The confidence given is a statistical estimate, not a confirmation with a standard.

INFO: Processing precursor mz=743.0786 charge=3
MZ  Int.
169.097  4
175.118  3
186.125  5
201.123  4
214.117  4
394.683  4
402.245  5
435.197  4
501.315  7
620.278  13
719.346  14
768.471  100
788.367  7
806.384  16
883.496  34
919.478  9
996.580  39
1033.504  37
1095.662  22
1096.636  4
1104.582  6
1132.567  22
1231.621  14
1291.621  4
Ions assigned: y1+ +R = 175.118, y4+ +GGL = 402.245, y5+ +V = 501.315, y8+ +PAV = 768.471, y9+ +D = 883.496, y10+ +I = 996.580, b3+ +RYD = 435.197, b5+ +GQ = 620.278, b6+ +V = 719.346, b7+ +S = 806.384, b9+ +LN = 1033.504, b10+ +V = 1132.567, b7-H2O+ = 788.367, b7-H2O++ = 394.683, a10+ = 1104.582, PA internal = 169.097, NV-CO internal = 186.125, SL internal = 201.123, NV internal = 214.117
Assignment: RYDGQVSLNVVIDPAVVGGLR - 0.99
Theoretical neutral mass: 2226.2121 Da
Bond coverage: 12 of 20
Measured neutral mass: 2226.214 Da
Order not shown by the fragments: R1-D3, G4-Q5, L8-N9, P14-V16, G18-L20

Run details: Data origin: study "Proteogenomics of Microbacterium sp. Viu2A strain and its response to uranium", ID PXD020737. The origin of the sample is Microbacterium sp. Conditions of this sample: strain: Viu2A. Protease for the digest: trypsin. The instrument used was Q Exactive HF.